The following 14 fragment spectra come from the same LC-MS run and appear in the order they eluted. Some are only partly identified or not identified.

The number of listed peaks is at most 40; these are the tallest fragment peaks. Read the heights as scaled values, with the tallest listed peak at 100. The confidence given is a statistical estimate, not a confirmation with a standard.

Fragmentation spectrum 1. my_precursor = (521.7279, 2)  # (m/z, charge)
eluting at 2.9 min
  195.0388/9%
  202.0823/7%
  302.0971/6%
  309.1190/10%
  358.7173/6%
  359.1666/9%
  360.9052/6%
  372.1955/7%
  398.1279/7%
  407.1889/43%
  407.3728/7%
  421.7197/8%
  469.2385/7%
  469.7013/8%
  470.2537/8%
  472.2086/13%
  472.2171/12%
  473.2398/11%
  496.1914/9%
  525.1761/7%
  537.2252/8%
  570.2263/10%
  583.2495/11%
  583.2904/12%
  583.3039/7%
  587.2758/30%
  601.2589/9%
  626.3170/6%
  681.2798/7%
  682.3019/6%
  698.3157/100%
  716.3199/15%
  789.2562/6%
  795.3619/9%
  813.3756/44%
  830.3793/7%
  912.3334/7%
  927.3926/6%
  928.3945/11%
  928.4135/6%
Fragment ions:
- y4, 473.2398
- y5, 587.2758
- y6, 716.3199
- y7, 813.3756
- y7++, 407.1889
- y8, 928.3945
- b5, 570.2263
- b6, 698.3157
- b8, 927.3926
- y7-H2O, 795.3619
- b3-H2O, 309.1190
- b6-NH3, 681.2798
- a2, 202.0823
- internal-PENK, 469.2385
- internal-NKND, 472.2171
Proposed peptide: NDPENKNDP [99%]
Elemental formula: C41H63N13O19
Error: +4.7 ppm
Bond coverage: 7 of 8
Protein match: FXYD domain-containing ion transport regulator 3 (Fxyd3, Q61835)
Position in protein: 21-29

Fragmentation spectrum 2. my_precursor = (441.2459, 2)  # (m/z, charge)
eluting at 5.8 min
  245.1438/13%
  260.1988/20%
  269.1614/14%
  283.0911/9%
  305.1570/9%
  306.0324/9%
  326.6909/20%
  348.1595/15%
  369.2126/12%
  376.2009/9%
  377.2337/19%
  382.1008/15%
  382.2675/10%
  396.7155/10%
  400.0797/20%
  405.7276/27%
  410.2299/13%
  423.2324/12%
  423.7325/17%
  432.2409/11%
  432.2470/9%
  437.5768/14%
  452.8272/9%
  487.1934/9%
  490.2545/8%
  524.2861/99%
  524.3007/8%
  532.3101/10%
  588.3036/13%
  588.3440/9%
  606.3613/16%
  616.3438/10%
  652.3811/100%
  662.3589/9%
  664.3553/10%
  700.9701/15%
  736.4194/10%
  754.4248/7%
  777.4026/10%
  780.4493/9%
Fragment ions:
- y3, 423.2324
- y4, 524.2861
- y5, 652.3811
- y5++, 326.6909
- y7++, 405.7276
- y2-NH3, 305.1570
- y7-H2O++, 396.7155
- precursor-H2O++, 432.2409
- internal-TKTT, 432.2470
Proposed peptide: AGTKTTRF [98%]
Elemental formula: C38H64N12O12
Error: +0.7 ppm
Bond coverage: 4 of 7

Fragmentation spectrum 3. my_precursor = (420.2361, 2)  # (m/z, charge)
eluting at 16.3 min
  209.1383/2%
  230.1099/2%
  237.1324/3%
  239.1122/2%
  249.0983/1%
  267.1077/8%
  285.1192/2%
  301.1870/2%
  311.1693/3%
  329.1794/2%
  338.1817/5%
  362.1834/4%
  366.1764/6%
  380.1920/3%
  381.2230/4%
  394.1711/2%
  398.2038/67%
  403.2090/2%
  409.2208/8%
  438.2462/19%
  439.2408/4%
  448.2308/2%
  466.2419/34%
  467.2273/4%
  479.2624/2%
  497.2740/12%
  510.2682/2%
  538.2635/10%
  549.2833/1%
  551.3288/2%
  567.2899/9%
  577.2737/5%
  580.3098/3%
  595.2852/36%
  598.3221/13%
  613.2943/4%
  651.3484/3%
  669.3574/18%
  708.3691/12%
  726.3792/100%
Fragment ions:
- y3, 398.2038
- y4, 497.2740
- y5, 598.3221
- y6, 669.3574
- y7, 726.3792
- b7, 708.3691
- y3-H2O, 380.1920
- y4-H2O, 479.2624
- y5-H2O, 580.3098
- y6-H2O, 651.3484
- internal-HE-CO, 239.1122
- internal-HE-H2O, 249.0983
- internal-HE, 267.1077
- internal-TVH, 338.1817
- internal-VHE, 366.1764
- internal-ATVH, 409.2208
- internal-TVHE, 467.2273
Proposed peptide: IGATVHEL [99%]
Elemental formula: C37H62N10O12
Error: +3.3 ppm
Bond coverage: 6 of 7
Protein match: Phenylalanine-4-hydroxylase (Pah, P16331)
Position in protein: 102-109

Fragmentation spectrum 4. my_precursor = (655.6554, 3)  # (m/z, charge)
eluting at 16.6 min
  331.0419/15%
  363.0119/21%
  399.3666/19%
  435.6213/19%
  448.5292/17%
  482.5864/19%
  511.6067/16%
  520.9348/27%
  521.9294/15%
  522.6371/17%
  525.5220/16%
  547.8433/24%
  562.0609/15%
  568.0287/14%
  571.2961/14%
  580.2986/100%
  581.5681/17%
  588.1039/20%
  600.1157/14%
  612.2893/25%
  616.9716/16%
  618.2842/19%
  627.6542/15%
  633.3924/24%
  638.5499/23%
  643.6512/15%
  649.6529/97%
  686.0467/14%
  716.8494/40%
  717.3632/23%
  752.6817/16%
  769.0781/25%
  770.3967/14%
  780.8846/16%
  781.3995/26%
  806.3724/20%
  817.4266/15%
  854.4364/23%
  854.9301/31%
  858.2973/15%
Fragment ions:
- y9++, 580.2986
- y12++, 716.8494
- y13++, 780.8846
- y14++, 854.4364
- b8, 806.3724
- y9-H2O++, 571.2961
- precursor-H2O+++, 649.6529
Proposed peptide: EGAFKASDQREMTPERL [90%]
Elemental formula: C82H133N25O29S
Error: +1.1 ppm
Bond coverage: 4 of 16

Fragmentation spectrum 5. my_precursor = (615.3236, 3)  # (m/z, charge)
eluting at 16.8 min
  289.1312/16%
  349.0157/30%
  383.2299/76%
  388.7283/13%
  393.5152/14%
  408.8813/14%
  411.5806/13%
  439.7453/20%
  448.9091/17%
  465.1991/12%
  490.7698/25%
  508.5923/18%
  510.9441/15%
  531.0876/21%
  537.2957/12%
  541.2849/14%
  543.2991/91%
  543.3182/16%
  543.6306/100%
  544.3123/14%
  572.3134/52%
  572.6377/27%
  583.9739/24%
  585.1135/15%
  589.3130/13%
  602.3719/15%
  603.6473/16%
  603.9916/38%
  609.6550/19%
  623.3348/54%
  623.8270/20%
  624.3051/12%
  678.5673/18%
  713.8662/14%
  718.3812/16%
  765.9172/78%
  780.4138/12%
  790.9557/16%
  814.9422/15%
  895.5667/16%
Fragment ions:
- y4, 383.2299
- y8++, 388.7283
- y15++, 765.9172
- y15+++, 510.9441
- y16+++, 543.2991
- precursor-NH3+++, 609.6550
- y16+++ isotope, 543.6306
Proposed peptide: [Acetyl]-SSPPEGKLETKAGHPPAV [60%]

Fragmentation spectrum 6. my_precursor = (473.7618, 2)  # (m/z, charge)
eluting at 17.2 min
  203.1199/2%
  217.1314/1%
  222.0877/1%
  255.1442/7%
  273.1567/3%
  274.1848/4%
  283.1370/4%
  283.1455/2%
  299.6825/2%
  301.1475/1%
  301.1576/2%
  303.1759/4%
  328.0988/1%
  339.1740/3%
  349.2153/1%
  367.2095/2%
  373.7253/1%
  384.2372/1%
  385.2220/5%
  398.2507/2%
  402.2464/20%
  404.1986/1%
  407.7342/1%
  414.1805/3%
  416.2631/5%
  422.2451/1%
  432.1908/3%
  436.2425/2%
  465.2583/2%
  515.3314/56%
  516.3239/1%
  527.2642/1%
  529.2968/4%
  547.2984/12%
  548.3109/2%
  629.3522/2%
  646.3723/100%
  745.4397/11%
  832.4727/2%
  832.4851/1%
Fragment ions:
- y2, 274.1848
- y3, 402.2464
- y4, 515.3314
- y5, 646.3723
- y6, 745.4397
- y7, 832.4727
- b4, 301.1475
- b5, 432.1908
- y3-H2O, 384.2372
- y3-NH3, 385.2220
- y7-H2O++, 407.7342
- y8-H2O++, 436.2425
- b4-H2O, 283.1370
- b5-H2O, 414.1805
- b6-H2O, 527.2642
- a4, 273.1567
- a5, 404.1986
- internal-IQR, 398.2507
Proposed peptide: GGSVMIQRV [99%]
Elemental formula: C39H71N13O12S
Error: +2.6 ppm
Bond coverage: 6 of 8

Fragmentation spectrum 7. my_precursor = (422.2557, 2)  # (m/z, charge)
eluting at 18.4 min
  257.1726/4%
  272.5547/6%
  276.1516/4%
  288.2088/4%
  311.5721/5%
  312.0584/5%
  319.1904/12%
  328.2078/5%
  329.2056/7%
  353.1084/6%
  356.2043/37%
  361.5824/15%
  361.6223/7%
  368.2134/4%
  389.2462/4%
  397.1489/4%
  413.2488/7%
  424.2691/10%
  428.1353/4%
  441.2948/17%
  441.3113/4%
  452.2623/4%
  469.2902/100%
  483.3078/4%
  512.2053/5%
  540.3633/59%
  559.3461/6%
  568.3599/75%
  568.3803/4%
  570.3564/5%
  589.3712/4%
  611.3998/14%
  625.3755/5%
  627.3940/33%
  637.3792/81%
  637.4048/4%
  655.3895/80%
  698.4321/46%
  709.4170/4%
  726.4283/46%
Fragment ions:
- y6, 559.3461
- b4, 356.2043
- b5, 469.2902
- b6, 568.3599
- b7, 655.3895
- b8, 726.4283
- b5-NH3, 452.2623
- b7-H2O, 637.3792
- b7-H2O++, 319.1904
- a3, 257.1726
- a4, 328.2078
- a5, 441.2948
- a6, 540.3633
- a7, 627.3940
- a8, 698.4321
- precursor-H2O++, 413.2488
Proposed peptide: RGAALVSAV [99%]
Elemental formula: C36H66N12O11
Error: -0.7 ppm
Bond coverage: 6 of 8
Protein match: Hexokinase-4 (Gck, P52792)
Position in protein: 447-455

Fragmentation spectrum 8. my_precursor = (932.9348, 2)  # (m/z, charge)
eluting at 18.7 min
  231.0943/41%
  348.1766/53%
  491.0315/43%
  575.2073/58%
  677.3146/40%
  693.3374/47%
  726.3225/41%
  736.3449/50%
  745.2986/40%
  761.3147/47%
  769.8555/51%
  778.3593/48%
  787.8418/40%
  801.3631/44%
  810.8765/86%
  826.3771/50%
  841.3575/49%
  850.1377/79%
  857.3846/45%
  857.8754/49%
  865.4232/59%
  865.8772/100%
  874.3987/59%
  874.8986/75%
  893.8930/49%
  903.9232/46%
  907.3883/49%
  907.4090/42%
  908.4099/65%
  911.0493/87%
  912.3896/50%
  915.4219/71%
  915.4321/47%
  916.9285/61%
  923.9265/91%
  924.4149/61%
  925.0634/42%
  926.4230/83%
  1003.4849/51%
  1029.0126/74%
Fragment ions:
- y3, 348.1766
- y6, 677.3146
- b8, 1003.4849
- b15++, 874.3987
- b12-H2O++, 693.3374
- b14-NH3++, 801.3631
- b15-NH3++, 865.8772
- precursor-H2O++, 923.9265
- precursor-NH3++, 924.4149
- b15++ isotope, 874.8986
Proposed peptide: EFQREALENANTNTEV [90%]
Elemental formula: C77H121N23O31
Error: -2.6 ppm
Bond coverage: 4 of 15
Protein match: Charged multivesicular body protein 4b (Chmp4b, Q9D8B3)
Position in protein: 90-105

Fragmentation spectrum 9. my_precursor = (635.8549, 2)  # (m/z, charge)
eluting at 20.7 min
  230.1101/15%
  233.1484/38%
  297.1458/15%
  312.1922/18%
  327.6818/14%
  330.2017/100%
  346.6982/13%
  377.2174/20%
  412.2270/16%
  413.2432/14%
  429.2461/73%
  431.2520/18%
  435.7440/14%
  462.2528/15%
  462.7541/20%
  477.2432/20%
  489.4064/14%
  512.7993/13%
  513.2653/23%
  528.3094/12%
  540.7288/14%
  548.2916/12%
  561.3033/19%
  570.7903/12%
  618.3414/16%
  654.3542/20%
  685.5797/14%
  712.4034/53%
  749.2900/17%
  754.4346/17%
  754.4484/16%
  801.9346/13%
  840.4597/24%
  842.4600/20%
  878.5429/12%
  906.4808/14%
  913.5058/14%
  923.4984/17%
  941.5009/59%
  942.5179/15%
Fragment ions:
- y2, 233.1484
- y3, 330.2017
- y4, 431.2520
- y8, 842.4600
- y9, 913.5058
- b2, 230.1101
- b4, 429.2461
- b6, 654.3542
- b6++, 327.6818
- b7++, 377.2174
- b8, 840.4597
- b9, 941.5009
- y3-H2O, 312.1922
- y4-H2O, 413.2432
- b4-NH3, 412.2270
- b9-H2O, 923.4984
- b9-H2O++, 462.2528
- b11-H2O++, 561.3033
- internal-PQVST, 513.2653
Proposed peptide: TQKAPQVSTPTL [99%]
Elemental formula: C55H95N15O19
Error: +1.9 ppm
Bond coverage: 8 of 11
Protein match: Albumin (Alb, P07724)
Position in protein: 436-447

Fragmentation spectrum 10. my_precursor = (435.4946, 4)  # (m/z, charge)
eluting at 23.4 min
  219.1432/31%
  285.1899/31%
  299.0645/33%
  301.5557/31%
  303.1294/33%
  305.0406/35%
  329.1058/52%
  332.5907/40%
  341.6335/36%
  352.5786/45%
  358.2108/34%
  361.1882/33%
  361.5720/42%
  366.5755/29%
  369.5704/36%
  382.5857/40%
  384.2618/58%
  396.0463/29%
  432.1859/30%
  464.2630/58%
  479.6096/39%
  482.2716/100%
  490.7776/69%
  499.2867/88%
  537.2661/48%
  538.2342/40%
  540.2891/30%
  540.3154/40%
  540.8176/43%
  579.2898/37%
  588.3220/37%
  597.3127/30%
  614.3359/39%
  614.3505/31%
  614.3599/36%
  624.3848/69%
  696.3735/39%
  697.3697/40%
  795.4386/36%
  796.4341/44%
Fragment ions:
- y4, 482.2716
- y6, 696.3735
- y7, 795.4386
- y9++, 490.7776
- y10++, 540.3154
- y13+++, 479.6096
- b3, 303.1294
- y4-H2O, 464.2630
- y5-H2O, 579.2898
- internal-VGK, 285.1899
- internal-PLF, 358.2108
- internal-VGKV, 384.2618
- y10++ isotope, 540.8176
Proposed peptide: SQSPLFVGKVVDPTHK [90%]
Elemental formula: C79H127N21O23
Error: +4.5 ppm
Bond coverage: 6 of 15
Protein match: Alpha-1-antitrypsin 1-5 (Serpina1e, Q00898)
Position in protein: 398-413

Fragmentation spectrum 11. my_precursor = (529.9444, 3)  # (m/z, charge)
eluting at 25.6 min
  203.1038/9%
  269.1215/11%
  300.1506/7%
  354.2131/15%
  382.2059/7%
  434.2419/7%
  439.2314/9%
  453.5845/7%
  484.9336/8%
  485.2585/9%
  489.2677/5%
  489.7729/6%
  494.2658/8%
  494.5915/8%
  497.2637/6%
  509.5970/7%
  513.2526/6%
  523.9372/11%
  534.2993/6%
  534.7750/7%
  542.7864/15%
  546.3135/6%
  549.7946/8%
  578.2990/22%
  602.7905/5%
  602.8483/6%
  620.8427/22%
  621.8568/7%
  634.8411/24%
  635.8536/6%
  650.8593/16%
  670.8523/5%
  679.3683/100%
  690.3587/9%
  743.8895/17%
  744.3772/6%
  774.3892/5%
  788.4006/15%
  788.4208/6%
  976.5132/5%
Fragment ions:
- y8++, 439.2314
- y9, 976.5132
- y12++, 650.8593
- y12+++, 434.2419
- y13++, 679.3683
- y14++, 743.8895
- y13-NH3++, 670.8523
- a2, 203.1038
- precursor-H2O+++, 523.9372
Proposed peptide: TEGPNLVTRCKDALA [90%]
Elemental formula: C66H114N20O23S
Error: +1.7 ppm
Bond coverage: 5 of 14
Protein match: Albumin (Alb, P07724)
Position in protein: 594-608

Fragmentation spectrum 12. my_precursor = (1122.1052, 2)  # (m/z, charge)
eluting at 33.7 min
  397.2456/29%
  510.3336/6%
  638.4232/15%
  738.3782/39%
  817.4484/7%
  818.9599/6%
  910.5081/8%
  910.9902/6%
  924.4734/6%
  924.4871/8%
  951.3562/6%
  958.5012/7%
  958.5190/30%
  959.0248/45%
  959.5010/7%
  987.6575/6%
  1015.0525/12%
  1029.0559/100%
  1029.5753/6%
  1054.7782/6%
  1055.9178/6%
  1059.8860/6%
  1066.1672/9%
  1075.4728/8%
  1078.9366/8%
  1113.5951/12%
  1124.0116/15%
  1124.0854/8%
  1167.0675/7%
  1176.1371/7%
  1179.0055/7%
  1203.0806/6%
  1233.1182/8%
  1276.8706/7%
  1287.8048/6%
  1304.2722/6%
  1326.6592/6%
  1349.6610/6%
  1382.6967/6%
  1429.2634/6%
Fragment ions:
- y4, 397.2456
- y5, 510.3336
- y6, 638.4232
- y15++, 817.4484
- y18++, 958.5190
- y19++, 1015.0525
- b7, 738.3782
- b13, 1349.6610
- b19++, 1029.0559
- precursor-NH3++, 1113.5951
- y18++ isotope, 959.0248
Proposed peptide: VDLPGQQPVSEQAQQKLPLPA [90%]
Elemental formula: C99H163N27O32
Error: +0.0 ppm
Bond coverage: 9 of 20
Protein match: Alpha-2-antiplasmin (Serpinf2, Q61247)
Position in protein: 28-48

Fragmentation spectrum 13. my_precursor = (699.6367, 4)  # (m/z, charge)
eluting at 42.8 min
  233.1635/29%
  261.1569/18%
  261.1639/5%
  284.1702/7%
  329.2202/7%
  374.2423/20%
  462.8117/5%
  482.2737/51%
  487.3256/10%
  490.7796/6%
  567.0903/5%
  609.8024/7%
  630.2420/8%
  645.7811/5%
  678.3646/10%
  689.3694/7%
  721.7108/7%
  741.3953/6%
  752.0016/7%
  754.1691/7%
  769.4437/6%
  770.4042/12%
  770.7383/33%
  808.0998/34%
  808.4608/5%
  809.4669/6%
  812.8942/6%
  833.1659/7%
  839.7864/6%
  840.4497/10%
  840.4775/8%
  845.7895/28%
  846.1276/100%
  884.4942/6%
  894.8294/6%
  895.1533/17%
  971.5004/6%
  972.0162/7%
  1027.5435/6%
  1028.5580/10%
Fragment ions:
- y2, 284.1702
- y4, 482.2737
- y9++, 490.7796
- y14++, 769.4437
- y18+++, 678.3646
- y20+++, 770.4042
- y21+++, 808.0998
- y22+++, 845.7895
- y23+++, 894.8294
- b2, 261.1569
- b3, 374.2423
- b4, 487.3256
- a2, 233.1635
- y20+++ isotope, 770.7383
Proposed peptide: LFIIFEEHTQSPIFLGKVVDPTHK [90%]
Elemental formula: C133H203N31O35
Error: +4.3 ppm
Bond coverage: 9 of 23
Protein match: Alpha-1-antitrypsin 1-1 (Serpina1a, P07758)
Position in protein: 390-413

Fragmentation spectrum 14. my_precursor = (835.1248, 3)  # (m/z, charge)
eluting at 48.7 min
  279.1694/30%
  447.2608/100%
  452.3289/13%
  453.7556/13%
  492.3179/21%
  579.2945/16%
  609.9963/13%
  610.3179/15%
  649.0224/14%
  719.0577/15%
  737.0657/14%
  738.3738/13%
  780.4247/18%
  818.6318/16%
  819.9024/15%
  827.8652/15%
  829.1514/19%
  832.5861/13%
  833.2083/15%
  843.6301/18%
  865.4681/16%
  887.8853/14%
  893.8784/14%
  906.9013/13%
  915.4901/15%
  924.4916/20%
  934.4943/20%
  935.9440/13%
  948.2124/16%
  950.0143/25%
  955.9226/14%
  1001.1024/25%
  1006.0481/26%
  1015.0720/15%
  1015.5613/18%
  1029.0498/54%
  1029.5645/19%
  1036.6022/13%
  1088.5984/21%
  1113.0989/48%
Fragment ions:
- y2, 279.1694
- y4, 447.2608
- y20++, 1088.5984
- b6, 610.3179
- b7, 738.3738
- b9, 934.4943
- b19++, 1029.0498
- b21++, 1113.0989
- internal-PLPAL, 492.3179
Proposed peptide: VDLPGQQPVSEQAQQKLPLPALF [90%]
Elemental formula: C114H183N29O34
Error: +1.7 ppm
Bond coverage: 6 of 22
Protein match: Alpha-2-antiplasmin (Serpinf2, Q61247)
Position in protein: 28-50

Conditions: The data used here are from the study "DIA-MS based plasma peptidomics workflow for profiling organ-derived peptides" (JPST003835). Sample species: Mus musculus. Sample conditions: material: plasma; extract: endogenous peptide extract. There was no protease digestion in this experiment. The experiment used timsTOF HT as its mass spectrometer.